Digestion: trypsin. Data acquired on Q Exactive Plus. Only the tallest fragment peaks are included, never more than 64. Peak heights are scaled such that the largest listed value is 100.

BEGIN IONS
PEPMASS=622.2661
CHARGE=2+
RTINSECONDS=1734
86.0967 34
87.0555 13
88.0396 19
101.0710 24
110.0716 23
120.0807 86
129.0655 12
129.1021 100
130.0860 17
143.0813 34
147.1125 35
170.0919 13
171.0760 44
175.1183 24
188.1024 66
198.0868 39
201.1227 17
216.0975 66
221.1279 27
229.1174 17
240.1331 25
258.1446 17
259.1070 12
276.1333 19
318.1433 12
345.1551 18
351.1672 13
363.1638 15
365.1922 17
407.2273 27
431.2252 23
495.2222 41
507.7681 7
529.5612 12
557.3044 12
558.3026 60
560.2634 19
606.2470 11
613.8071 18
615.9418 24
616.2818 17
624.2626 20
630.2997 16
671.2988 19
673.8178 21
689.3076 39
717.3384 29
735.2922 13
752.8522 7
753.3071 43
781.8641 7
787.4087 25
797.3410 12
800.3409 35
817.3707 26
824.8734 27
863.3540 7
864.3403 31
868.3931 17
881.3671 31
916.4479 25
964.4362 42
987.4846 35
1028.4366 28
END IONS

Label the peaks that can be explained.
147.1125 y1
351.1672 y3
495.2222 y5
624.2626 y6
753.3071 y7
881.3671 y8
1028.4366 y9
216.0975 b2
363.1638 b3
129.1021 y1-H2O
130.0860 y1-NH3
431.2252 y5-CH4SO
560.2634 y6-CH4SO
606.2470 y6-H2O
689.3076 y7-CH4SO
735.2922 y7-H2O
817.3707 y8-CH4SO
863.3540 y8-H2O
864.3403 y8-NH3
964.4362 y9-CH4SO
198.0868 b2-H2O
345.1551 b3-H2O
87.0555 a1
188.1024 a2
101.0710 imm(Q)
120.0807 imm(F)

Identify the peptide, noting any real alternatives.
NTFQEEGSGM[+15.9949]K (firm)

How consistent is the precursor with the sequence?
The expected m/z is 622.2666, making the error -0.8 ppm.

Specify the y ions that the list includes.
y1, y3, y5, y6, y7, y8 and y9.

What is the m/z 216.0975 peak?
The peak at m/z 216.0975 is assigned to b2, which represents the first 2 residues (NT), charge 1+.

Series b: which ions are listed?
b2 and b3.